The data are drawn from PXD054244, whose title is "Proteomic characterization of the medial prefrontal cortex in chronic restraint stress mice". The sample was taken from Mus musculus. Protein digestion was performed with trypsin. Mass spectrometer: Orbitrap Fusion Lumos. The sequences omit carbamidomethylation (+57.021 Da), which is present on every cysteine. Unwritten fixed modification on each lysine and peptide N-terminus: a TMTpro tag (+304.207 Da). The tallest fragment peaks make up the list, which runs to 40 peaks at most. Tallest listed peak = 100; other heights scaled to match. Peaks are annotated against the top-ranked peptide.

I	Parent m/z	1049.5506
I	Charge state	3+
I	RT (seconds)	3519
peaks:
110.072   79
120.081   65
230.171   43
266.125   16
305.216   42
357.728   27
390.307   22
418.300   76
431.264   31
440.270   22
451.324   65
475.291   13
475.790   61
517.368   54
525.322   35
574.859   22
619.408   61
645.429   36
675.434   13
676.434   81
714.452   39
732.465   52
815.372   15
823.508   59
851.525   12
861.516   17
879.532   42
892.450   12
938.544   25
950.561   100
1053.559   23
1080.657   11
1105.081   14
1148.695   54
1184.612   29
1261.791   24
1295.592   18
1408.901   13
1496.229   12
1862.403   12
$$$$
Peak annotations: y1 +K (451.32) | y3 +PA (619.41) | y4 +G (676.43) | y5 +F (823.51) | y6 +D (938.54) | y7 +D (1053.56) | y8 +M (1184.61) | b1 +L (418.30) | b2 +V (517.37) | b3 +Q (645.43) | b4 +S (732.47) | b5 +F (879.53) | b6 +A (950.56) | b8 +VV (1148.70) | b9 +L (1261.79) | b16²⁺ (1105.08) | b4-H2O (714.45) | b5-H2O (861.52) | a1 (390.31) | internal-HQ (266.13) | imm. H (110.07) | imm. F (120.08) | intact tag (305.22)
Top hit: LVQSFAVVLFECHQMDDFGPAK
Chance of being right: 99%
Alternative assignments: none in contention
Formula: C131[13C]14H222N30[15N]4O39S2
Precursor mass error: +2.3 ppm
Bond coverage: 15 of 21
Neutral mass: 3145.630 Da
Order not shown by the fragments: F10-Q14, P20-A21